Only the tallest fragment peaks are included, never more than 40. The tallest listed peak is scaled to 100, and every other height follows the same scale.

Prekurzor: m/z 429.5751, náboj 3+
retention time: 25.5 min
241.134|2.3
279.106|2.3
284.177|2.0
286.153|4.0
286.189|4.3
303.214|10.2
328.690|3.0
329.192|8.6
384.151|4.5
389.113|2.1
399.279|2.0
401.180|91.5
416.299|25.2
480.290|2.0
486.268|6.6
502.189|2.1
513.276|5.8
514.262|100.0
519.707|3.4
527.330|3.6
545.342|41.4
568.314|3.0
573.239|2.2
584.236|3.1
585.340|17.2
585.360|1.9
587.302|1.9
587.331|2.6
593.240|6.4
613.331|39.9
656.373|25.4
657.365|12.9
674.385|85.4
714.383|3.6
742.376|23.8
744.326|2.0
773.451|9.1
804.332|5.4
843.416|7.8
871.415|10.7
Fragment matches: 303.214 = y2, 416.299 = y3, 545.342 = y4, 674.385 = y5, 773.451 = y6, 286.153 = b2, 401.180 = b3, 514.262 = b4, 613.331 = b5, 742.376 = b6, 871.415 = b7, 286.189 = y2-NH3, 527.330 = y4-H2O, 656.373 = y5-H2O, 657.365 = y5-NH3, 328.690 = y5-H2O++, 384.151 = b3-NH3, 486.268 = a4, 585.340 = a5, 714.383 = a6, 843.416 = a7
Sequence: REDLVEEIKR
Est. probability: 0.99
Competing matches: none
Mods: none | Monoisotopic mass: 1285.6990 Da | Backbone bonds with an ion: 7 of 9 | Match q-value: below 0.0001 | Order taken from the database: R1-E2, K9-R10

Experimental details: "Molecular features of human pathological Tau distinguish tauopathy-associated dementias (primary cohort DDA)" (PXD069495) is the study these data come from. The sample comes from Homo sapiens. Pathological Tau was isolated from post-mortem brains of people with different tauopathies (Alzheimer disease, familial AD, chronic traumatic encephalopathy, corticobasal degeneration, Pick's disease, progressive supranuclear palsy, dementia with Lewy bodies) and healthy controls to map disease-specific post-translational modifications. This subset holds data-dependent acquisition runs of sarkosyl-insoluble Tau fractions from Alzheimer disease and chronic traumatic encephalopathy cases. Recorded for this sample: material: cerebral cortex; clinical group: chronic traumatic encephalopathy; extract: sarkosyl-insoluble fraction. The sample was digested using trypsin. For these measurements the instrument was timsTOF Pro.